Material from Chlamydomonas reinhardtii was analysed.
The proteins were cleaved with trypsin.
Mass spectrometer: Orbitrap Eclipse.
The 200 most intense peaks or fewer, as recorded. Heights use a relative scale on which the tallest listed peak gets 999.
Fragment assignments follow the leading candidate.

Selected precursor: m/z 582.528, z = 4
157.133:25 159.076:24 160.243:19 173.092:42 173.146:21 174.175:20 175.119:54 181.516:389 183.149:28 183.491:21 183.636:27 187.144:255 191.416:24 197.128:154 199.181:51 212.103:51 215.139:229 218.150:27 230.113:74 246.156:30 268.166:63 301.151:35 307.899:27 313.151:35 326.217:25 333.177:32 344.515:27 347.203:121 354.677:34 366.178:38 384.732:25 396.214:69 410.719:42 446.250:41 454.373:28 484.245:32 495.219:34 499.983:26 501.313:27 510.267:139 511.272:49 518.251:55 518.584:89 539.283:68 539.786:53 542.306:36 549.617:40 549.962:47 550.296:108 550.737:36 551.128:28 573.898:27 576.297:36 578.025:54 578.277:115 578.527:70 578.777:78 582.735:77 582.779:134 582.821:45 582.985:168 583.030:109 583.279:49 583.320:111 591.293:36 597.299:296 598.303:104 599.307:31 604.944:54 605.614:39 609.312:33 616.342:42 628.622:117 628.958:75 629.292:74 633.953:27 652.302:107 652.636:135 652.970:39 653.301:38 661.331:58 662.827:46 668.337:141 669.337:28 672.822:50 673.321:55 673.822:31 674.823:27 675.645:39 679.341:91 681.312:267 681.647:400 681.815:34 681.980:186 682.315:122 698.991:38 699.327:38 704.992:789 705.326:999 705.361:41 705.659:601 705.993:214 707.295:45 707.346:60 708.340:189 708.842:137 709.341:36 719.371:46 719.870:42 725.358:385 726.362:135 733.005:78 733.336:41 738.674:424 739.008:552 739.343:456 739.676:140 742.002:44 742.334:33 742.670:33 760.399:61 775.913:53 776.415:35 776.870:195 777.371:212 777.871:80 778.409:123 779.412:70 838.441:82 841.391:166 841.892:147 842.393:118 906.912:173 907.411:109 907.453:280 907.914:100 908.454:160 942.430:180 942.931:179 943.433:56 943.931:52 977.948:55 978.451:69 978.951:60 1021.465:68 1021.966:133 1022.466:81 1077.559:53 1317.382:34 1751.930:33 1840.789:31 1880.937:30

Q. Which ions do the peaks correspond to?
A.
175.12 → y1 +R
396.21 → y6^2+
591.29 → y9^2+ +FNE
672.82 → y10^2+ +Y
708.34 → y11^2+ +A
776.87 → y12^2+ +H
518.25 → y12^3+
841.39 → y13^2+ +E
906.91 → y14^2+ +M
604.94 → y14^3+
942.43 → y15^2+ +A
628.62 → y15^3+
977.95 → y16^2+ +A
652.30 → y16^3+
1021.47 → y17^2+ +S
681.31 → y17^3+
704.99 → y18^3+ +A
738.67 → y19^3+ +T
215.14 → b2 +IT
197.13 → b2-H2O
268.17 → b3-H2O
187.14 → a2
578.03 → p-H2O^4+
578.28 → p-NH3^4+
159.08 → internal-AS
173.09 → internal-TA
212.10 → internal-ASA-H2O
230.11 → internal-ASA
301.15 → internal-ASAA
518.58 → y12^3+ isotope
578.53 → p-NH3^4+ isotope
578.78 → p-NH3^4+ 2nd isotope
628.96 → y15^3+ isotope
629.29 → y15^3+ 2nd isotope
652.64 → y16^3+ isotope
652.97 → y16^3+ 2nd isotope
653.30 → y16^3+ 3rd isotope
673.32 → y10^2+ isotope
673.82 → y10^2+ 2nd isotope
681.65 → y17^3+ isotope
681.98 → y17^3+ 2nd isotope
682.32 → y17^3+ 3rd isotope
705.33 → y18^3+ isotope
705.66 → y18^3+ 2nd isotope
705.99 → y18^3+ 3rd isotope
708.84 → y11^2+ isotope
709.34 → y11^2+ 2nd isotope
739.01 → y19^3+ isotope
739.34 → y19^3+ 2nd isotope
739.68 → y19^3+ 3rd isotope
777.37 → y12^2+ isotope
777.87 → y12^2+ 2nd isotope
841.89 → y13^2+ isotope
842.39 → y13^2+ 2nd isotope
907.41 → y14^2+ isotope
907.91 → y14^2+ 2nd isotope
942.93 → y15^2+ isotope
943.43 → y15^2+ 2nd isotope
943.93 → y15^2+ 3rd isotope
978.45 → y16^2+ isotope
978.95 → y16^2+ 2nd isotope
1021.97 → y17^2+ isotope
1022.47 → y17^2+ 2nd isotope

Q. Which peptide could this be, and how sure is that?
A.
1. ITASAAMEHAYFNEIRDTMR	0.99
Another precursor seems to contribute: ELDHLAVELGASYTAR, 3+, precursor 582.30. Ions: y2 246.16, y3 347.20, b4 495.22, y4 510.27, y5 597.30, y6 668.34, b6 679.34, y7 725.36, b7 778.41, y8 838.44, b8 907.45, b10 1077.56